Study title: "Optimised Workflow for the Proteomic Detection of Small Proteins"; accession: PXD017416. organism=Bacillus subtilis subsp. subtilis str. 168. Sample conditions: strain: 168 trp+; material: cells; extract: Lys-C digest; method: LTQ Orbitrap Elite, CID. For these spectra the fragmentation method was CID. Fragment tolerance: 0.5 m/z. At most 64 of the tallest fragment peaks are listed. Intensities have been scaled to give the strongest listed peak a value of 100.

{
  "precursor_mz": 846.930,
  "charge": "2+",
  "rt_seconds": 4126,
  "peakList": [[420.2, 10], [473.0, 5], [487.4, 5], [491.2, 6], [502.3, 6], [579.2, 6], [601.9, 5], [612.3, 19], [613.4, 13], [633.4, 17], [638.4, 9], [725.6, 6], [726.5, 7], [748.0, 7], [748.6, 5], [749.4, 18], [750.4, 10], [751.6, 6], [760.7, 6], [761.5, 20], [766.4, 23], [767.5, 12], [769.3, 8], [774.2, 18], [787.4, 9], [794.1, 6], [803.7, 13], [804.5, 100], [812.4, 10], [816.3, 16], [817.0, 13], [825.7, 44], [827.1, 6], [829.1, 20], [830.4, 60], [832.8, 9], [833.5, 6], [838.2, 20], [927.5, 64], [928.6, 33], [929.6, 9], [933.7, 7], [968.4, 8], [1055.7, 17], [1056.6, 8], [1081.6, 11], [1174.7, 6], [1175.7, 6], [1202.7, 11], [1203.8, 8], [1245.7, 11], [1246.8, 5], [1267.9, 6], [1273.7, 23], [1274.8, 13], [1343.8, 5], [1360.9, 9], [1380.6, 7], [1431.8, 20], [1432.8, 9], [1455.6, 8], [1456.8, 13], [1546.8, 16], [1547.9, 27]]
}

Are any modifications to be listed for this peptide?
No, none to report.

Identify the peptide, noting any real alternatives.
VGRLGELSDQFASADK
Est. probability: 0.99
Not ruled out: -

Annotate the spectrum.
420.2,y4
491.2,y5
601.9,b11^2
612.3,b6
638.4,y6
725.6,b7
749.4,y7-17
750.4,y7-17 13C
766.4,y7
767.5,y7 13C
774.2,b15^2
812.4,b8
838.2,p-18^2
927.5,b9
928.6,b9 13C
968.4,y9
1055.7,b10
1056.6,b10 13C
1081.6,y10
1174.7,a11
1202.7,b11
1203.8,b11 13C
1245.7,a12
1273.7,b12
1274.8,b12 13C
1343.8,b13-17
1360.9,b13
1380.6,y13
1431.8,b14
1432.8,b14 13C
1546.8,b15

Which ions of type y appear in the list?
y4, y5, y6, y7, y9, y10 and y13.

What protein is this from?
FMN-dependent NADH:quinone oxidoreductase 2 (azoR2, O32224), residues 80 to 95.